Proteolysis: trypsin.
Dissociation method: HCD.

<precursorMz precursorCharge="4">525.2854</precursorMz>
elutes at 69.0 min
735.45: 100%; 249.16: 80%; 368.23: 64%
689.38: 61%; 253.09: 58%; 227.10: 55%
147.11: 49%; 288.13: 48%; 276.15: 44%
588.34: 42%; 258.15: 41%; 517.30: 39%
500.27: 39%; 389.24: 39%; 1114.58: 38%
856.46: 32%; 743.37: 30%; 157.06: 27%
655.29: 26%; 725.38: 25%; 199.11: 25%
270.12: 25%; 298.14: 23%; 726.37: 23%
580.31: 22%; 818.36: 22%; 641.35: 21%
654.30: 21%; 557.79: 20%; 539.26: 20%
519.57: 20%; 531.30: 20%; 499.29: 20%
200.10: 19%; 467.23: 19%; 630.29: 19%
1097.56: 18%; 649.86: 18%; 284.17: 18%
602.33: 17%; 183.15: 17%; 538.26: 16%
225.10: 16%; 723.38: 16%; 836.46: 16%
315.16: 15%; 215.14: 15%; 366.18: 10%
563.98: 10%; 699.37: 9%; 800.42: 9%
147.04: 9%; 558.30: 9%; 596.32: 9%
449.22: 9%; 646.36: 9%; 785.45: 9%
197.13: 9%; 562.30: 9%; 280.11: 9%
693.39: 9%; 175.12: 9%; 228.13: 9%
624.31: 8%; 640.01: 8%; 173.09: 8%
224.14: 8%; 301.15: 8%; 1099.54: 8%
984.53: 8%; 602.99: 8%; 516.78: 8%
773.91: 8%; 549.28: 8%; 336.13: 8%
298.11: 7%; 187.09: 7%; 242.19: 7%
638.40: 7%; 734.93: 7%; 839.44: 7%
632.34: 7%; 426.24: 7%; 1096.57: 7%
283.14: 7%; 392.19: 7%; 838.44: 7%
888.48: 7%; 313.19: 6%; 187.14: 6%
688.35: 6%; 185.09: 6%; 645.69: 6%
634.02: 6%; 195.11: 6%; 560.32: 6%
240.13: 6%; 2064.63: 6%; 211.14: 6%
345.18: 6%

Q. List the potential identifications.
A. {"YIDHTLLKPEAQTAQIEK": 0.99}

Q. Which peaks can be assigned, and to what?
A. {"147.11": "y1+", "249.16": "a2+", "258.15": "y2-H2O+", "276.15": "y2+", "283.14": "int. AQT-H2O", "298.14": "int. PEA", "301.15": "int. AQT", "313.19": "int. AQI", "366.18": "int. IDH", "389.24": "y3+", "426.24": "int. KPEA", "467.23": "int. IDHT", "499.29": "y4-H2O+", "500.27": "y4-NH3+", "517.30": "y4+", "549.28": "y10-NH3++", "557.79": "y10++", "588.34": "y5+", "630.29": "b5+", "632.34": "b11-H2O++", "641.35": "b11++", "645.69": "y17+++", "689.38": "y6+", "734.93": "y13++", "743.37": "b6+", "785.45": "y14++", "800.42": "y7-NH3+", "838.44": "b7-H2O+", "839.44": "b7-H2O+ M+1", "856.46": "b7+", "888.48": "y8+", "1096.57": "y10-H2O+", "1097.56": "y10-NH3+", "1114.58": "y10+"}

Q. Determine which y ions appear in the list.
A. y1, y2, y3, y4, y5, y6, y8, y10, y13, y14 and y17.

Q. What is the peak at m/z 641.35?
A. The peak at m/z 641.35 is assigned to b11++, which represents the first 11 residues (YIDHTLLKPEA), charge 2+.

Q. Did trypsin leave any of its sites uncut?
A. No missed sites.

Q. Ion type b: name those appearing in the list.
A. b5, b6, b7 and b11.